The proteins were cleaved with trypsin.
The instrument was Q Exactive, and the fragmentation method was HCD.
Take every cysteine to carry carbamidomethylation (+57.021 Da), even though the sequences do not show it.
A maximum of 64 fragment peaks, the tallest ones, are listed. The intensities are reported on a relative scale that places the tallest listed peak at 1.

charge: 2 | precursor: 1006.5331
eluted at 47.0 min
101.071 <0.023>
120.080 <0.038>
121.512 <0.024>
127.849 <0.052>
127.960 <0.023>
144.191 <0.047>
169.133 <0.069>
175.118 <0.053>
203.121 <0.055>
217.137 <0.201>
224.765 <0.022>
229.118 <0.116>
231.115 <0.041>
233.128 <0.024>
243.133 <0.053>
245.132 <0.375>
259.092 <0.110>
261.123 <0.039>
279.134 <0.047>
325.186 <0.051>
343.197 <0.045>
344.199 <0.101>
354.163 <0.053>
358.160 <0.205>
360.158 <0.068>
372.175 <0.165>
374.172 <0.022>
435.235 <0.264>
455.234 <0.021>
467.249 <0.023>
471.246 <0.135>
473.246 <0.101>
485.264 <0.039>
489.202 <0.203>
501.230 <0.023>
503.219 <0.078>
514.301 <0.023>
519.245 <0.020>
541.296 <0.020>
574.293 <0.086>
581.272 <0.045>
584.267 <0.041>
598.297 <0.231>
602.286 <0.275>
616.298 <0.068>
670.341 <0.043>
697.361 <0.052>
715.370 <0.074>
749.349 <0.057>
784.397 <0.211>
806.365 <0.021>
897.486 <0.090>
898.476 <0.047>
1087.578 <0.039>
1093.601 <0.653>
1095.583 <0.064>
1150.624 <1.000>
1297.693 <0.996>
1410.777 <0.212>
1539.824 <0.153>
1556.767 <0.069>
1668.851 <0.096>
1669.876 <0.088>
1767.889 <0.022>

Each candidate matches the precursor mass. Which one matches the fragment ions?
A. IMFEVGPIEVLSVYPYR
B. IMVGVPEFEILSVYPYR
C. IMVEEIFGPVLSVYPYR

Pick C, IMVEEIFGPVLSVYPYR. The b and y ions that match come to 7 for A, 9 for B and 17 for C.

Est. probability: 0.99
Peak identities:
mz,ion
1150.624,y(10)+
1297.693,y(11)+
1093.601,y(9)+
245.132,b(2)+
602.286,b(5)+
435.235,y(3)+
598.297,y(4)+
1410.777,y(12)+
784.397,y(6)+
358.160,internal VEE
489.202,internal MVEE
217.137,a(2)+
372.175,internal EEI
1539.824,y(13)+
471.246,internal VEEI
229.118,internal VE
259.092,internal EE
344.199,b(3)+
473.246,b(4)+
1668.851,y(14)+
897.486,y(7)+
574.293,a(5)+
715.370,b(6)+
360.158,internal MVE
203.121,internal MV-CO
243.133,internal EI
354.163,internal EEI-H2O
175.118,y(1)+
697.361,y(5)+
581.272,y(4)-NH3+
231.115,internal MV
261.123,internal YP
120.080,F immonium
233.128,internal YP-CO
455.234,b(4)-H2O+
519.245,internal EEIF